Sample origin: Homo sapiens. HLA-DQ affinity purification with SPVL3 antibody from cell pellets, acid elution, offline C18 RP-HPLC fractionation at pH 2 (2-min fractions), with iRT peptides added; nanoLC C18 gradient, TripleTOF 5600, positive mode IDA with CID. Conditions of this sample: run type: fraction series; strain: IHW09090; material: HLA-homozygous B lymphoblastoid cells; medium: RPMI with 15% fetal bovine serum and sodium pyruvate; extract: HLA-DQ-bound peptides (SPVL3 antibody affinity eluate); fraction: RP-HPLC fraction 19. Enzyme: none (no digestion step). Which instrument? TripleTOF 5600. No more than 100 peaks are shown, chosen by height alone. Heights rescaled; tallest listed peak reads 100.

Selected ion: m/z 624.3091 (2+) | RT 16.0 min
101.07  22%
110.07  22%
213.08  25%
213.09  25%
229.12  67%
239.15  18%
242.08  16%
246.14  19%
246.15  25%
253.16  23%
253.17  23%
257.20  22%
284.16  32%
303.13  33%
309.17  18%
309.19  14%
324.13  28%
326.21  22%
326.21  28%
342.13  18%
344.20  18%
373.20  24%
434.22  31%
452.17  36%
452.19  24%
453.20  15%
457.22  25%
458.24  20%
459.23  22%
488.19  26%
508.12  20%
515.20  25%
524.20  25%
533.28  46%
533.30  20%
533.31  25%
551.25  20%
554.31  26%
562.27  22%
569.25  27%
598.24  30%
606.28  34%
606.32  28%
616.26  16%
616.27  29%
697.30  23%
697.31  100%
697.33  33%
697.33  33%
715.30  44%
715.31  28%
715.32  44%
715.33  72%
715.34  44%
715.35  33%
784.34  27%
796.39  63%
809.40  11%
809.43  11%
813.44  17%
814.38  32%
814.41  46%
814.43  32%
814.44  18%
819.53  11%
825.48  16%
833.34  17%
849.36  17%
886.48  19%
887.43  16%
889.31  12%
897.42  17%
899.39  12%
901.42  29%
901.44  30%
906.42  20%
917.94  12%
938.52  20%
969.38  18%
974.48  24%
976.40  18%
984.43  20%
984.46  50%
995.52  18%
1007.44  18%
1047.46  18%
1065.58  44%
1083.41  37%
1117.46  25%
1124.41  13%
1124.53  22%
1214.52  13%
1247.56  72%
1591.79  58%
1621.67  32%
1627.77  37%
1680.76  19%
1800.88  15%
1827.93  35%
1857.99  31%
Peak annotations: 229.12 is y2-NH3; 246.15 is y2; 303.13 is int. STN; 434.22 is y4; 488.19 is b4; 533.30 is y5; 598.24 is b6-H2O; 616.26 is b6; 697.31 is b7-H2O; 715.33 is b7; 796.39 is b8-H2O; 814.41 is b8; 901.42 is b9; 984.46 is b10-H2O
Shortlist:
1) QEETAGVVSTNL	99%
Mass error: -0.4 ppm; Explained intensity: 22%; Bond coverage: 6 of 11; Source protein: HLA class II histocompatibility antigen, DP beta 1 chain (HLA-DPB1, P04440); Protein's organism: Homo sapiens; Order taken from the database: Q1-T4, A5-G6, N11-L12